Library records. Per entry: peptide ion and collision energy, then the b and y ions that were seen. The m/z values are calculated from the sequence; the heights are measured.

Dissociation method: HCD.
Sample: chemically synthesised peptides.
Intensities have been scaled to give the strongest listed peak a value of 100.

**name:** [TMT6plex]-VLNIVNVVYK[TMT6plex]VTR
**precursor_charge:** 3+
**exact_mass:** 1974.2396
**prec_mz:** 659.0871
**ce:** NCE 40
# Ion m/z|rel_int|label
175.119|37|y1
276.167|6|y2
329.239|44|b1
366.750|2|y4^2
375.235|6|y3
442.323|25|b2
448.282|5|y5^2
497.816|5|y6^2
547.350|7|y7^2
556.366|100|b3
604.372|8|y8^2
653.906|9|y9^2
669.450|81|b4
710.448|7|y10^2
732.493|9|y4
767.469|10|y11^2
768.518|24|b5
801.013|8|b10^2
824.011|19|y12^2
882.561|36|b6
895.556|28|y5
901.071|12|b12^2
981.629|13|b7
994.625|29|y6
1080.698|6|b8
1093.693|16|y7
1207.736|41|y8
1306.804|27|y9
1533.931|5|y11
1647.016|3|y12

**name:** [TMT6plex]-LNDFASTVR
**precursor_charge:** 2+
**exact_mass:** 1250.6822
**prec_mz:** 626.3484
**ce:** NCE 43
# Ion m/z|rel_int|label
175.119|73|y1
274.187|10|y2
343.254|23|b1
375.235|6|y3
457.297|15|b2
462.267|5|y4
533.304|7|y5
572.324|100|b3
680.373|51|y6
719.393|33|b4
790.430|22|b5
795.400|5|y7
877.462|12|b6
909.442|13|y8
978.509|4|b7

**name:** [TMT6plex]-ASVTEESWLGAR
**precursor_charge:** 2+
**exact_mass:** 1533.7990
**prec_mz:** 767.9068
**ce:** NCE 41
# Ion m/z|rel_int|label
175.119|100|y1
246.156|9|y2
301.207|64|b1
303.178|23|y3
388.239|72|b2
416.262|22|y4
487.308|47|b3
588.355|41|b4
602.341|18|y5
689.373|64|y6
717.398|66|b5
818.416|52|y7
846.441|77|b6
933.473|78|b7
947.458|14|y8
1048.506|24|y9
1119.552|9|b8
1147.574|13|y10
1232.636|2|b9
1234.606|28|y11
1289.657|3|b10

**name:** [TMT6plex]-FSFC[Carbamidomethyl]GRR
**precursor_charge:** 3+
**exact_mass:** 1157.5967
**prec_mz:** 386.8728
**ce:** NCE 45
# Ion m/z|rel_int|label
175.119|100|y1
194.624|4|y3^2
274.640|2|y4^2
331.220|2|y2
348.174|3|y5^2
377.239|86|b1
388.242|2|y3
391.690|6|y6^2
464.271|48|b2
548.272|2|y4
611.339|2|b3